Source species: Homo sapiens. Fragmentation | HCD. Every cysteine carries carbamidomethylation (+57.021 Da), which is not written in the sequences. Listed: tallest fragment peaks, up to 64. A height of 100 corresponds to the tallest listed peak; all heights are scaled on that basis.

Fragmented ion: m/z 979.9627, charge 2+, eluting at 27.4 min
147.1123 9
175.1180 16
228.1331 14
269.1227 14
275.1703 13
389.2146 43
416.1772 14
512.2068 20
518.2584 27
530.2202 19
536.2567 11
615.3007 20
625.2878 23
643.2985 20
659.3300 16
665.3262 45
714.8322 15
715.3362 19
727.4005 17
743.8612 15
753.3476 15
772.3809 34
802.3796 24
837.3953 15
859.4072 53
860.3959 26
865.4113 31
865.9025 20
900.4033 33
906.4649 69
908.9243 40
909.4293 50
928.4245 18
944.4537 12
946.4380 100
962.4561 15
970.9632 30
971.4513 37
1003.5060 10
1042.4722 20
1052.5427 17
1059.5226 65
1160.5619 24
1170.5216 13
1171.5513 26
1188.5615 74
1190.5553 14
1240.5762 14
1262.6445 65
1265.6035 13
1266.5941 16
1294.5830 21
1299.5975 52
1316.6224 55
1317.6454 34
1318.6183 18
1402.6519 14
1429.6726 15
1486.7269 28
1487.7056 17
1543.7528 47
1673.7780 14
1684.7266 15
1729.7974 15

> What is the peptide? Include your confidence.
AASGEGGLQELSGHFENQK (confidence 99%)

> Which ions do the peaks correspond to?
147.1123 [y_1]; 228.1331 [internal GGL]; 269.1227 [b_4-H2O]; 275.1703 [y_2]; 389.2146 [y_3]; 416.1772 [b_5]; 512.2068 [b_7-H2O]; 518.2584 [y_4]; 530.2202 [b_7]; 625.2878 [b_8-H2O]; 643.2985 [b_8]; 665.3262 [y_5]; 743.8612 [y_13^2]; 753.3476 [b_9-H2O]; 772.3809 [y_14^2]; 802.3796 [y_6]; 859.4072 [y_7]; 865.4113 [y_16^2]; 900.4033 [b_10]; 908.9243 [y_17^2]; 909.4293 [y_17^2 M+1]; 928.4245 [y_8-H2O]; 944.4537 [y_18^2]; 946.4380 [y_8]; 970.9632 [precursor-H2O^2]; 971.4513 [precursor-NH3^2]; 1059.5226 [y_9]; 1171.5513 [y_10-NH3]; 1188.5615 [y_10]; 1294.5830 [b_14]; 1299.5975 [y_11-NH3]; 1316.6224 [y_11]; 1486.7269 [y_13]; 1543.7528 [y_14]; 1729.7974 [y_16]

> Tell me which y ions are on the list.
y1, y2, y3, y4, y5, y6, y7, y8, y9, y10, y11, y13, y14, y16, y17 and y18.